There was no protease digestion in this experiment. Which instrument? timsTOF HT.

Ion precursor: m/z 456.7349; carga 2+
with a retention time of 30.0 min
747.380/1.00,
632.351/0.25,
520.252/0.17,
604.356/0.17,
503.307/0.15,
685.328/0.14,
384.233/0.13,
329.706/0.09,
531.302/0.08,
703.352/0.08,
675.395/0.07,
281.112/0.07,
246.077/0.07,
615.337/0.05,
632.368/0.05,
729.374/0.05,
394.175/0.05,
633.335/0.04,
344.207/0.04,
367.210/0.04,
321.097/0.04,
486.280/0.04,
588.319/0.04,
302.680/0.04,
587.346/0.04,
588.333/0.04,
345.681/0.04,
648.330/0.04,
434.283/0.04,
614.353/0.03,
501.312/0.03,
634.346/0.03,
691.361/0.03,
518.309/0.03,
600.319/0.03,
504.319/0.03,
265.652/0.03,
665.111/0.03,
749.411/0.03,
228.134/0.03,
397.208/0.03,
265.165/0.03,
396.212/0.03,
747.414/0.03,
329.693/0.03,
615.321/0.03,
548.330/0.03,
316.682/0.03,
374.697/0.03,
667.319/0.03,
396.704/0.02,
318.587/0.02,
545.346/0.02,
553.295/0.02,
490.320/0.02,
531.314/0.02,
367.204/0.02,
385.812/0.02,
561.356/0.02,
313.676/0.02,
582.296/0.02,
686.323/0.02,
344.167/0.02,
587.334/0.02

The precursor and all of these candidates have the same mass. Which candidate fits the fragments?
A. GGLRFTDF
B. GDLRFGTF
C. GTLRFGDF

GGLRFTDF, choice A. The b and y ions that match come to 8 for A, 1 for B and 4 for C.

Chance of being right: 0.98
Fragment annotation: {"281.112": "y2", "685.328": "y5", "228.134": "b3", "384.233": "b4", "531.302": "b5", "632.351": "b6", "316.682": "b6(2+)", "747.380": "b7", "667.319": "y5-H2O", "367.210": "b4-NH3", "615.321": "b6-NH3", "729.374": "b7-H2O", "503.307": "a5", "604.356": "a6", "518.309": "internal LRFT", "520.252": "internal RFTD"}